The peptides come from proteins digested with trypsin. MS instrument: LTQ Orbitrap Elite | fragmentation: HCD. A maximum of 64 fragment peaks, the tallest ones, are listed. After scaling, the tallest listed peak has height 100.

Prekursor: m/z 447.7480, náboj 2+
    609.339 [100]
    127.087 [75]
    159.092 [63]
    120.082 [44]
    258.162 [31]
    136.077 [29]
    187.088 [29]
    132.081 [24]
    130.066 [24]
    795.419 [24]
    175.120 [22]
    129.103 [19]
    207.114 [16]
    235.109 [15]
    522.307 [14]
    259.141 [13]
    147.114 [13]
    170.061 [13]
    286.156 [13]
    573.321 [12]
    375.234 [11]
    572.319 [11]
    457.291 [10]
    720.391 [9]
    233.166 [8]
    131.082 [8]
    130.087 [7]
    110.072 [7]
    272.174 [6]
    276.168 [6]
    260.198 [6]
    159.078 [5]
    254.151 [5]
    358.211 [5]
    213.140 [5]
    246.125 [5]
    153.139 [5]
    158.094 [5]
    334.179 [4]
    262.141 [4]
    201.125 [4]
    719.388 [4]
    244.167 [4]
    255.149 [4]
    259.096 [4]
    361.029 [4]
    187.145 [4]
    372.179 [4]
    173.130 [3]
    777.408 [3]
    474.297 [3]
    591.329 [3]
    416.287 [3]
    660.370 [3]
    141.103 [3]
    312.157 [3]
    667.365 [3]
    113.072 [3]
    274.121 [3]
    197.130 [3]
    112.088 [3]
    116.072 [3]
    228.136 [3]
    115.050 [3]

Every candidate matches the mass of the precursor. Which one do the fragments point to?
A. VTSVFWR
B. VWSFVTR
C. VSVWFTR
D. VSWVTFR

Chosen: B (VWSFVTR). For the b and y ions, the match counts are 3 for A, 7 for B, 3 for C and 3 for D.

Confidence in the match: 0.99
Peak labels:
imm(R-NH3): 112.088
imm(F): 120.082
y1-NH3: 158.094
imm(W): 159.092
internal-VT-CO: 173.130
y1: 175.120
internal-VT: 201.125
internal-SF-CO: 207.114
internal-SF: 235.109
internal-WS-CO: 246.125
a2: 258.162
y2-NH3: 259.141
internal-WS: 274.121
y2: 276.168
b2: 286.156
internal-SFV: 334.179
y3-NH3: 358.211
y3: 375.234
y4: 522.307
y5-H2O: 591.329
y5: 609.339
y6-H2O: 777.408
y6: 795.419